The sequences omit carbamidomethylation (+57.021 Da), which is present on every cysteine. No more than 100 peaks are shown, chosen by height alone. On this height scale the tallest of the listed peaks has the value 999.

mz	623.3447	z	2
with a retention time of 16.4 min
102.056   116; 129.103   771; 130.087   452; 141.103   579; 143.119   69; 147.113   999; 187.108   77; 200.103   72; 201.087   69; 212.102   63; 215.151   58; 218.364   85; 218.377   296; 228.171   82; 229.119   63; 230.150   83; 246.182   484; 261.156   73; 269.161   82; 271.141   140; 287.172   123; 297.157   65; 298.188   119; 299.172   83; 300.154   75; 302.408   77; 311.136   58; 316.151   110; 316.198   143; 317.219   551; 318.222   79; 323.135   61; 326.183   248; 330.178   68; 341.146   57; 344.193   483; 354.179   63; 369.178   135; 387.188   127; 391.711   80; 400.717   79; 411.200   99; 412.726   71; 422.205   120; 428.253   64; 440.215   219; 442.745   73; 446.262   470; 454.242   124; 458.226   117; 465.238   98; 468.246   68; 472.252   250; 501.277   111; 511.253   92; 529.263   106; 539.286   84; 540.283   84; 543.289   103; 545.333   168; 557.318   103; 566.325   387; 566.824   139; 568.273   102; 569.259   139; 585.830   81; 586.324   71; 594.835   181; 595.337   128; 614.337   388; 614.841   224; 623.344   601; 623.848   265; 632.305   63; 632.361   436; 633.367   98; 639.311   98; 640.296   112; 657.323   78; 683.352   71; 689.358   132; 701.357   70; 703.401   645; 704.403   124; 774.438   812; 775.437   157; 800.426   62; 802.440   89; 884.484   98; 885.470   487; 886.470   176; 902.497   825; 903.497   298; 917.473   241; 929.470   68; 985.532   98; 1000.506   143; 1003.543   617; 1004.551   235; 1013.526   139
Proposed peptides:
1. K[GG]TQAASVEAVK 0.99
Mods: a diglycine remnant of ubiquitin on K1
Precursor mass error: +1.9 ppm
Share of listed intensity explained: 67%
Bonds covered: 10 of 10
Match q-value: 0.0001
From protein: DNA polymerase delta subunit 2 (POLD2, P49005)
Position in protein: 267-277
Measured neutral mass: 1244.675 Da
Residues the ladder does not order: none
Annotated peaks: y1 147.113; y9 902.497; y8 774.438; y1-H2O 129.103; y7 703.401; y10 1003.543; precursor^2 623.344; y3 317.219; y9-NH3 885.470; y2 246.182; b2 344.193; y4 446.262; y1-NH3 130.087; y6 632.361; y9 M+1 903.497; precursor^2 M+1 623.848; b3 472.252; b2-H2O 326.183; y10 M+1 1004.551; y9-NH3 M+1 886.470; y5 545.333; y8 M+1 775.437; b9 1000.506; a2 316.198; QAA internal 271.141; ASVE internal 387.188; b3-H2O 454.242; y7 M+1 704.403; Imm-E 102.056; SVE internal 316.151; b4 543.289; y9-H2O 884.484; y10-H2O 985.532; y6 M+1 633.367; b8^2 465.238; y2-H2O 228.171; b7-H2O^2 391.711; b7^2 400.717; y3 M+1 318.222; SV internal 187.108; VEA internal 300.154; y9-H2O^2 442.745; QA internal 200.103; b6-H2O 683.352; b6 701.357; EA internal 201.087; b8 929.470; y4-H2O 428.253; VE internal 229.119; b7 800.426; a1 215.151

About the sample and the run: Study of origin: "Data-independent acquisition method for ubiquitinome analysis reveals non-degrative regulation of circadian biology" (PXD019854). Sample from Homo sapiens. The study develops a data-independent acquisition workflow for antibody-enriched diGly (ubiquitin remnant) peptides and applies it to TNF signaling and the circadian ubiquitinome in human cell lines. Recorded for this sample: strain: U2OS; material: cells; treatment: MG132 (proteasome inhibitor); dose: 10 µM; time: 4 h; medium: DMEM with 10% fetal bovine serum; extract: diGly (K-ε-GG) antibody enrichment; fraction: pool P1. The proteins were cleaved with trypsin. Fragmentation: HCD; instrument: Q Exactive.